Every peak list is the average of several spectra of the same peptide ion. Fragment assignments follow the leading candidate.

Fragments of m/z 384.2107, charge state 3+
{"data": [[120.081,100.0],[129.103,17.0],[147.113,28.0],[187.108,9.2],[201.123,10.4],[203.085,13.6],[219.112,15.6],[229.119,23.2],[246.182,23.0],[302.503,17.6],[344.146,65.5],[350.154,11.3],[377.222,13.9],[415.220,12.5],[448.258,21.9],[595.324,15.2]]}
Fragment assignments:
  147.113 y_1 +K
  246.182 y_2 +V
  377.222 y_3 +M
  448.258 y_4 +A
  595.324 y_5 +F
  229.119 b_2 +VE
  344.146 b_3 +D
  129.103 y_1-H2O
  201.123 a_2
  203.085 int AM
  219.112 int FA
  350.154 int FAM
  120.081 immonium F
Peptide candidates:
  VEDVLFAMVK [secure]
Chemical formula: C53H87N11O15S
Theoretical neutral mass: 1149.6104 Da
Protein: Uncharacterized protein YjbR (yjbR, P0AF50)
Species: Escherichia coli
Residues the ladder does not order: V1-E2, V4-L5

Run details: Material from Escherichia coli was analysed. MS/MS fragmentation: HCD.